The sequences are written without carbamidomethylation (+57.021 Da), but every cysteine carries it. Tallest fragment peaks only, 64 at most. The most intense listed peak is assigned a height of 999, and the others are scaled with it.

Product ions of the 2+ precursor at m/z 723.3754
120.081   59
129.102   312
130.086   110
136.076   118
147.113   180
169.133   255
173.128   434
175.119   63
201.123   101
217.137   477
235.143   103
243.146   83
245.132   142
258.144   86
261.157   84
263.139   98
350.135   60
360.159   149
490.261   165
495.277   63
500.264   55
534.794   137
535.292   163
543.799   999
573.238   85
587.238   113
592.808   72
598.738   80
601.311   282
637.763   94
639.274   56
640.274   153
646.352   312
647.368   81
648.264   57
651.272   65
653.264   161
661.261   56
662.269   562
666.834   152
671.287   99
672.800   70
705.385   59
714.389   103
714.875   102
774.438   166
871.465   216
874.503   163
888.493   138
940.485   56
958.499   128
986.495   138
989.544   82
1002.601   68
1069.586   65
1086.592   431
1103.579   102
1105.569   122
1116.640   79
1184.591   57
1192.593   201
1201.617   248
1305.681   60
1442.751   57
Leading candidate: IMDPTNKGVGGTQK (prob. 99%)
Mods: none
Theoretical neutral mass: 1444.7344 Da
Share of listed intensity explained: 50%
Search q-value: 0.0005
Protein's organism: Dicentrarchus labrax
Peptide ends: one end was not made by the enzyme
Peaks accounted for:
y1-H2O 129.102
y1-NH3 130.086
y1 147.113
a2 217.137
internal-NK 243.146
b2 245.132
y2-NH3 258.144
b3 360.159
y5 490.261
y10++ 495.277
y11-H2O++ 534.794
y11-NH3++ 535.292
y11++ 543.799
y12++ 601.311
y7 646.352
y13++ 666.834
y9-NH3 871.465
y9 888.493
y10 989.544
y11 1086.592
y12-NH3 1184.591
y12 1201.617

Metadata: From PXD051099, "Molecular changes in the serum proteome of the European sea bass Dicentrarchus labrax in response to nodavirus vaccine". The material is from Dicentrarchus labrax. The sample: material: blood serum. Proteins were cut into peptides with trypsin. Spectra from Orbitrap Exploris 480.